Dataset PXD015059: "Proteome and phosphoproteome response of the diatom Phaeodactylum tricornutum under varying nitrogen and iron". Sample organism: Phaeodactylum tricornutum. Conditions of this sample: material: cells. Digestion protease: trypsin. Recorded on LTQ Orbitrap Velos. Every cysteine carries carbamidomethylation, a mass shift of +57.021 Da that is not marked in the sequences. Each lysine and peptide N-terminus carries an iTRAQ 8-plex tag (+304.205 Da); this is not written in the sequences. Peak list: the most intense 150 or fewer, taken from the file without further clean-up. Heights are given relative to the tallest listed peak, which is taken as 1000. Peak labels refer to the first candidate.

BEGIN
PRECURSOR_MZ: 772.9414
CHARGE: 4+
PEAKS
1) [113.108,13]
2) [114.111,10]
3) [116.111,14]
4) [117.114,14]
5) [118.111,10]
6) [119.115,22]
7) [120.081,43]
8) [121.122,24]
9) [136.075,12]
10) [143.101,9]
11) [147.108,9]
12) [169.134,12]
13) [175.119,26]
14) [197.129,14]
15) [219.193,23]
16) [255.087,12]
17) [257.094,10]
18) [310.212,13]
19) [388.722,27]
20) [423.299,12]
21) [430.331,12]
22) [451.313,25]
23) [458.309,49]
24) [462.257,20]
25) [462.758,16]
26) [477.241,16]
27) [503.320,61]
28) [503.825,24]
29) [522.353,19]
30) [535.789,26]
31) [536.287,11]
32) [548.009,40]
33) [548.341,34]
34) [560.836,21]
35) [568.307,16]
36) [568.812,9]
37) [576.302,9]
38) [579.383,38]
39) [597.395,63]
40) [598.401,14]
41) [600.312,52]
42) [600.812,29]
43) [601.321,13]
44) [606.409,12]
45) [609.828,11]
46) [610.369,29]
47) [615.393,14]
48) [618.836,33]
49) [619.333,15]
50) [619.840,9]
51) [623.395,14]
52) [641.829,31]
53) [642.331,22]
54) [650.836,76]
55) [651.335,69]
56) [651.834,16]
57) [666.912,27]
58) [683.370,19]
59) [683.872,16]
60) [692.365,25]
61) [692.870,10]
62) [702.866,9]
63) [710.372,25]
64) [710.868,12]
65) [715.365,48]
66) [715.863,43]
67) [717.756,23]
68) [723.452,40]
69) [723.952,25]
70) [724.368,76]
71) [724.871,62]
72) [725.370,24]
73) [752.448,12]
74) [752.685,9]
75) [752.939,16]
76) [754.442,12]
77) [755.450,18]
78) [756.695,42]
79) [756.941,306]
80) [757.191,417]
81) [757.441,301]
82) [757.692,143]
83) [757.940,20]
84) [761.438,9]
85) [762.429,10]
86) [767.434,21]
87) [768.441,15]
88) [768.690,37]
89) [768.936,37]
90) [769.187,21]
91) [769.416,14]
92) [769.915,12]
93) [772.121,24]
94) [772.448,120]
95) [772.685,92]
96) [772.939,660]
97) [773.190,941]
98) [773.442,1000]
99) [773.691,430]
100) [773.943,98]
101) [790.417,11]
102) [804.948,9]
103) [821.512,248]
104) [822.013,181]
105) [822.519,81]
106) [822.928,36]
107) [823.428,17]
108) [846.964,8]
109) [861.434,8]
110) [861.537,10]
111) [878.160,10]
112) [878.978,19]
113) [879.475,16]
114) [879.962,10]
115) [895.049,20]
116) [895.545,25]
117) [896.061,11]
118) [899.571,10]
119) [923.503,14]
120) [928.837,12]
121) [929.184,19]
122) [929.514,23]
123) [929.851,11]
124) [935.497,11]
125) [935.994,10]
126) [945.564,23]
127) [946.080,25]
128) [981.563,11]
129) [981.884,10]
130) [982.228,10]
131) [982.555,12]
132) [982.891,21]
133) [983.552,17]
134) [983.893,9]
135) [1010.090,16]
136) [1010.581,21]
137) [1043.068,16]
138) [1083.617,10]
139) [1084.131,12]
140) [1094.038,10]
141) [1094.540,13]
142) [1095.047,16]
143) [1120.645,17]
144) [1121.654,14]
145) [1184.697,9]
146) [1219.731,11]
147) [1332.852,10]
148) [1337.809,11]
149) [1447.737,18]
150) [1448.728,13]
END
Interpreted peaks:
175.119: y1 +R
458.309: y4 +GII
503.320: y6²⁺ +KD
1120.645: y7 +D
560.836: y7²⁺
1219.731: y8 +V
610.369: y8²⁺
666.912: y9²⁺ +L
723.452: y10²⁺ +I
821.512: y12²⁺ +PV
548.009: y12³⁺
895.049: y13²⁺ +F
945.564: y14²⁺ +T
1010.090: y15²⁺ +E
1083.617: y16²⁺ +F
388.722: b4²⁺
923.503: b5 +F
462.257: b5²⁺
535.789: b6²⁺ +F
600.312: b7²⁺ +E
650.836: b8²⁺ +T
1447.737: b9 +F
724.368: b9²⁺
878.978: b12²⁺ +PVI
641.829: b8-H2O²⁺
715.365: b9-H2O²⁺
756.941: parent-CH4SO⁴⁺
768.690: parent-NH3⁴⁺
772.939: parent⁴⁺
310.212: int(PVI)
423.299: int(PVIL)
762.429: int(VDKD)
113.108: reporter ion
114.111: reporter ion
116.111: reporter ion
117.114: reporter ion
118.111: reporter ion
119.115: reporter ion
121.122: reporter ion
462.758: b5²⁺ 13C
503.825: y6²⁺ 13C
536.287: b6²⁺ 13C
548.341: y12³⁺ 13C
600.812: b7²⁺ 13C
642.331: b8-H2O²⁺ 13C
651.335: b8²⁺ 13C
651.834: b8²⁺ 13C2
715.863: b9-H2O²⁺ 13C
723.952: y10²⁺ 13C
724.871: b9²⁺ 13C
725.370: b9²⁺ 13C2
757.191: parent-CH4SO⁴⁺ 13C
757.441: parent-CH4SO⁴⁺ 13C2
757.692: parent-CH4SO⁴⁺ 13C3
768.936: parent-NH3⁴⁺ 13C
769.187: parent-NH3⁴⁺ 13C2
773.190: parent⁴⁺ 13C
773.442: parent⁴⁺ 13C2
773.691: parent⁴⁺ 13C3
822.013: y12²⁺ 13C
822.519: y12²⁺ 13C2
879.475: b12²⁺ 13C
895.545: y13²⁺ 13C
1121.654: y7 13C
1448.728: b9 13C
Candidate: RM[Oxidation]PAFFETFPVILVDKDGIIR
Probability correct: 0.99
Could also be: none found
PTMs: oxidation on M2
Precursor mass error: -1.3 ppm
Share of listed intensity explained: 79%
From protein: Photosystem II CP47 reaction center protein (psbB, A0A6B9XNA4)
Taxon: Phaeodactylum tricornutum
Observed mass: 3087.736 Da
Order not fixed by the main ion series: R1-A4, P10-V11, K16-D17, G18-I20